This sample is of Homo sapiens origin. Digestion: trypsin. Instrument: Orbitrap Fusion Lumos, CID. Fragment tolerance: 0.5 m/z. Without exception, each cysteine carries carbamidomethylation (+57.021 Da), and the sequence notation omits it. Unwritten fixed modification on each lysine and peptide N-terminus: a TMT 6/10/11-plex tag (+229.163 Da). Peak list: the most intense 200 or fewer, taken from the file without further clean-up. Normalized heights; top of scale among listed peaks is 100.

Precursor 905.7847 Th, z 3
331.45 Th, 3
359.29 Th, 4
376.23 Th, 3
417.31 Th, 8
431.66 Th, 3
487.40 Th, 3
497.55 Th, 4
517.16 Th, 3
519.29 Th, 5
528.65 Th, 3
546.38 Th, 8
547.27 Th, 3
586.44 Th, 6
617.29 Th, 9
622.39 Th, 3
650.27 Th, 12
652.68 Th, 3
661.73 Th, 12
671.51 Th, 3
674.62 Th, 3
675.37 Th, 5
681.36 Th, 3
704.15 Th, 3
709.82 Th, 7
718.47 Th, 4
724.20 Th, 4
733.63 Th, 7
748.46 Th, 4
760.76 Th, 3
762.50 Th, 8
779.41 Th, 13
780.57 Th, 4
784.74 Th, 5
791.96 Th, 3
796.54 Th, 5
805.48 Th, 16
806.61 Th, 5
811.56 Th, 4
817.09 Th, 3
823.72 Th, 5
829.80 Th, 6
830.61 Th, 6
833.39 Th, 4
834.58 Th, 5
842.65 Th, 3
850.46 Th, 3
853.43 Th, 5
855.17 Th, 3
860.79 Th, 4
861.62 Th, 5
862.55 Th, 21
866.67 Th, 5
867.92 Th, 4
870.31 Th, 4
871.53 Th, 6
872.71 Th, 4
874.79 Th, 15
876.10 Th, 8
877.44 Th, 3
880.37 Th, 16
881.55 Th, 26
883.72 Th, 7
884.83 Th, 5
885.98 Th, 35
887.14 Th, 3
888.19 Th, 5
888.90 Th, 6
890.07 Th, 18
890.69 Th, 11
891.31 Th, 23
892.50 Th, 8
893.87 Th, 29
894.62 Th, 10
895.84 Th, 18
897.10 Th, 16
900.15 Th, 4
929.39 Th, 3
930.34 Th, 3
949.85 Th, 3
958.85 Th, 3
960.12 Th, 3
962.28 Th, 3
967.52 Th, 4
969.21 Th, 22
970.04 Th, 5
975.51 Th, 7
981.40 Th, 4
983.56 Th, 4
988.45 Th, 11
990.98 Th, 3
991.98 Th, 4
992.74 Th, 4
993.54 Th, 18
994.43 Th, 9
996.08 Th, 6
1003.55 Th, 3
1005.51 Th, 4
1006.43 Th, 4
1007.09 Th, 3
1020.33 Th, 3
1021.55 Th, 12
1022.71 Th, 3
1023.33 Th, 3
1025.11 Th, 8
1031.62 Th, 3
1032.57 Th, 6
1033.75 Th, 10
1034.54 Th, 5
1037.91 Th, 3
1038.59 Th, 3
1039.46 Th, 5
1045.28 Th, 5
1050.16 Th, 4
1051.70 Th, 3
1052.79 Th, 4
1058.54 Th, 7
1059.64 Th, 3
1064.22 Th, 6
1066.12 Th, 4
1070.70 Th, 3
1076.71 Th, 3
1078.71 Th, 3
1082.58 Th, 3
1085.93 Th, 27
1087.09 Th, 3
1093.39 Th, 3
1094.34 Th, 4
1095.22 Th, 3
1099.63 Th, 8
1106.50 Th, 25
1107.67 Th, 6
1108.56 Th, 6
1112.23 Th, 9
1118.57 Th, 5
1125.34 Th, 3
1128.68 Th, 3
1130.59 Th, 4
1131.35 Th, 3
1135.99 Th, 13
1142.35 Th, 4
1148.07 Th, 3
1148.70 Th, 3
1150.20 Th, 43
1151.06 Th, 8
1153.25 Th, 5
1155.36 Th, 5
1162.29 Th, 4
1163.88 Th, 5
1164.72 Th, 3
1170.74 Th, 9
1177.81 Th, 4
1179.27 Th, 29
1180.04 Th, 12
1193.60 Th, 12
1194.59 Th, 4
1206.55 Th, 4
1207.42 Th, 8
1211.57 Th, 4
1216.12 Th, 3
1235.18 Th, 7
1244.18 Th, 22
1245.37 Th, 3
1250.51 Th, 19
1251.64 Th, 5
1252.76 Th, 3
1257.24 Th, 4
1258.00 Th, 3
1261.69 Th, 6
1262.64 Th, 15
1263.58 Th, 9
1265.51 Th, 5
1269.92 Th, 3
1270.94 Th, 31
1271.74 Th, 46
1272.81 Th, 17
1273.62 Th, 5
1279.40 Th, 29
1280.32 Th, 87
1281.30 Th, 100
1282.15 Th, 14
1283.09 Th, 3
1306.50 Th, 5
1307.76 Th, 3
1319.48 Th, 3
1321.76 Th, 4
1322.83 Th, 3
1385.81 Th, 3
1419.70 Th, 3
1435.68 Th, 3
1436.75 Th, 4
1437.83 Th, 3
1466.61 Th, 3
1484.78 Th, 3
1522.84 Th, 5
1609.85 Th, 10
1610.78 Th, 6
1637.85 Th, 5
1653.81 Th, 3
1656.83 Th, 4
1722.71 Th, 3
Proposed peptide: ECMETLLSSNASMKEELER [secure]
Modified residues: only the fixed ones; Calculated mass: 2714.3331 Da; Mass error: -0.3 ppm; Share of listed intensity explained: 29%; Bond coverage: 16 of 18; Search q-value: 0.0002; Organism: Homo sapiens; Observed mass: 2714.332 Da; Residues whose order the peaks leave open: S12-M13, L17-E18
Ions assigned: 359.29 (b1); 519.29 (b2); 650.27 (b3); 661.73 (y9²⁺); 675.37 (y5); 779.41 (b4); 780.57 (b4 M+1); 805.48 (y12²⁺); 880.37 (b5); 969.21 (y15²⁺); 993.54 (b6); 994.43 (b6 M+1); 1032.57 (y6); 1033.75 (y16²⁺); 1085.93 (b15²⁺); 1106.50 (b7); 1107.67 (b7 M+1); 1150.20 (b16²⁺); 1179.27 (y18²⁺); 1193.60 (b8); 1194.59 (b8 M+1); 1250.51 (y8); 1251.64 (y8 M+1); 1270.94 (b18²⁺); 1280.32 (b9); 1321.76 (y9); 1322.83 (y9 M+1); 1435.68 (y10); 1609.85 (y12); 1610.78 (y12 M+1)